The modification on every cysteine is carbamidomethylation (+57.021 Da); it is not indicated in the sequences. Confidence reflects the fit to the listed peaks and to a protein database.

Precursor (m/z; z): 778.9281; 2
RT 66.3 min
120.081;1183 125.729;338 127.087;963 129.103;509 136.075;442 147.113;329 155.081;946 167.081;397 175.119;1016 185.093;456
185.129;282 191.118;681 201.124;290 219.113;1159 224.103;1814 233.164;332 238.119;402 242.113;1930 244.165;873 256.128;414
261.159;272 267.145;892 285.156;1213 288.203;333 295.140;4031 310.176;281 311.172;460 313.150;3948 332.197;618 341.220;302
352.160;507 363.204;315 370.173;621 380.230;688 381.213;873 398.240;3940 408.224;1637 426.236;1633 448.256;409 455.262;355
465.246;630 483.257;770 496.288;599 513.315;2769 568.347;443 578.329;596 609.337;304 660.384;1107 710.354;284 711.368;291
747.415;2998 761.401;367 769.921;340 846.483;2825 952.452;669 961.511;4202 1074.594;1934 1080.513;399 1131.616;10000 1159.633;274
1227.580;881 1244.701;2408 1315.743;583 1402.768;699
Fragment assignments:
175.12  y1
288.20  y2
513.32  y5
660.38  y6
747.42  y7
846.48  y8
961.51  y9
1074.59  y10
1131.62  y11
1244.70  y12
1315.74  y13
1402.77  y14
155.08  b2
242.11  b3
313.15  b4
426.24  b5
483.26  b6
711.37  b8
496.29  y5-NH3
224.10  b3-H2O
295.14  b4-H2O
408.22  b5-H2O
465.25  b6-H2O
578.33  b7-H2O
127.09  a2
285.16  a4
398.24  a5
455.26  a6
769.92  prec-H2O^2
167.08  internal-PS-H2O
185.09  internal-PS
185.13  internal-AI
238.12  internal-PSA-H2O
256.13  internal-PSA
120.08  imm. F
Proposed peptides:
#1 GPSAIGLDVSFPGALR (confidence 99%)
PTMs: none; Elemental formula: C70H113N19O21; Precursor error: +3.7 ppm; Share of listed intensity explained: 80%; Backbone bonds with an ion: 12 of 15; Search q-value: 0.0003; Protein's organism: Psylliodes chrysocephalus; Neutral mass: 1555.842 Da; Order not fixed by the main ion series: G1-P2, P12-A14
Another precursor seems to contribute: AFIFQNQFDGFPK/2 at m/z 779.89, with y1 147.11, b2 219.11, y2 244.17, b3 332.20, y4 448.26, y6 710.35, y8 952.45, y9 1080.51, y10 1227.58

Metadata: The sample under study is from Psylliodes chrysocephalus. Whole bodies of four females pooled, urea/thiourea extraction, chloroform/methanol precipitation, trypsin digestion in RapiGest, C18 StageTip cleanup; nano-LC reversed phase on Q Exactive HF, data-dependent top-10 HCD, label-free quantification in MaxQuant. Experimental condition: material: whole body, adult females (pool of 4). enzyme=trypsin. The experiment used HCD for fragmentation.